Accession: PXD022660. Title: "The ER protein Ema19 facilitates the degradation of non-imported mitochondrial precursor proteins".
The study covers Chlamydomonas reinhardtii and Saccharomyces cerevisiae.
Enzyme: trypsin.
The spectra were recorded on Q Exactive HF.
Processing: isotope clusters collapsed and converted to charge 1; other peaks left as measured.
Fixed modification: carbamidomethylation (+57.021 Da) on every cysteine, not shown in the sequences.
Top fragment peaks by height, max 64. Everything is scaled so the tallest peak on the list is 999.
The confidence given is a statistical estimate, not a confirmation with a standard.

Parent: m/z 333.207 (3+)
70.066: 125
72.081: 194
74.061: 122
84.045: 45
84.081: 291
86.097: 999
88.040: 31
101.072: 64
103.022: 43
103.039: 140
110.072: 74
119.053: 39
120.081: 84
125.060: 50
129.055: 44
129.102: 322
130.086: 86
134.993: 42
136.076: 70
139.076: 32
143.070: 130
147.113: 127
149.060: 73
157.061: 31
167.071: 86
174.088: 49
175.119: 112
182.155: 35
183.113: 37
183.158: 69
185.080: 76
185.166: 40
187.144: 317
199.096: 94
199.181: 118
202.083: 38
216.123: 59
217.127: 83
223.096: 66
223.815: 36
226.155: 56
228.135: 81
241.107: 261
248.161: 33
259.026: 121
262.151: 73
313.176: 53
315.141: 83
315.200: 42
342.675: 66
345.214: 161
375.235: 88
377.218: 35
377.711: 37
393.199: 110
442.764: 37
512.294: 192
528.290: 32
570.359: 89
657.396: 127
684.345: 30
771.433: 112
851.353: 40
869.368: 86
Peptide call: LLNSPKPTK (99%)
PTMs: none; Formula: C45H80N12O13; Calculated mass: 996.5968 Da; Share of listed intensity explained: 43%; Protein match: mRNA-capping enzyme subunit alpha (CEG1, Q01159)
Peak annotations: 86.097 is immonium L/I, 129.102 is y1-H2O, 84.081 is immonium K-NH3, 345.214 is y3, 147.113 is y1, 657.396 is y6, 70.066 is immonium P, 74.061 is y1++, 199.181 is a2, 771.433 is y7, 570.359 is y5, 130.086 is y1-NH3, 377.711 is y7-NH3++, 442.764 is y8++, 377.218 is y7-H2O++, 248.161 is y2